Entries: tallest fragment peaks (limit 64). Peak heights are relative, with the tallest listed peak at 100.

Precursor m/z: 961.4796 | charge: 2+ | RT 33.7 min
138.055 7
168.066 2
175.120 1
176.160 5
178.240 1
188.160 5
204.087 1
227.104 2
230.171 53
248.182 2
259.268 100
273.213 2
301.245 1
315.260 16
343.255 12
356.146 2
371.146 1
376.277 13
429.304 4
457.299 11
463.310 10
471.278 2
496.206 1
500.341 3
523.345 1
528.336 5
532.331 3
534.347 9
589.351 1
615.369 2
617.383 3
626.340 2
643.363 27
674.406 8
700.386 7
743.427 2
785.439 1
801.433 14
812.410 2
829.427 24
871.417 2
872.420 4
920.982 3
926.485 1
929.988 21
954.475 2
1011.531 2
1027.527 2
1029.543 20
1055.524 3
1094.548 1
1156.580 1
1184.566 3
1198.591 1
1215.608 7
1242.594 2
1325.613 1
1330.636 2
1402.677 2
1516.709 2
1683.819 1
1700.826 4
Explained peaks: y1 = 376.277 | y2 = 463.310 | y3 = 534.347 | b1 = 343.255 | b2 = 457.299 | b3 = 528.336 | b4 = 643.363 | b5 = 700.386 | b6 = 829.427 | b7 = 926.485 | b8 = 1055.524 | b9 = 1184.566 | y4-CH4SO = 617.383 | y5-CH4SO = 674.406 | y8-CH4SO = 1029.543 | y10-CH4SO = 1215.608 | y11-CH4SO = 1330.636 | b4-NH3 = 626.340 | a1 = 315.260 | a2 = 429.304 | a3 = 500.341 | a4 = 615.369 | a6 = 801.433 | a8 = 1027.527 | a9 = 1156.580 | internal EPE = 356.146 | cleaved tag = 230.171
Match: (+229.16)-INADGEPEEGM(+15.99)ASK(+229.16)
Reliability: 0.99
Molecular formula: C74[13C]8H134N18[15N]2O30S
Calculated mass: 1920.9505 Da
Precursor mass error: -3.0 ppm
Intensity explained: 58%
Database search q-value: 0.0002
Precursor neutral mass: 1920.945 Da

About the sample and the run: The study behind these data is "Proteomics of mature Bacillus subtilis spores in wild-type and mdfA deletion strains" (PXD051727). Source species: Bacillus subtilis PY79. Sample conditions: strain: PY79; material: mature spores; extract: high pH reversed-phase peptide fraction; fraction: 1. The digest was prepared with trypsin. Instrument for these spectra: Orbitrap Fusion.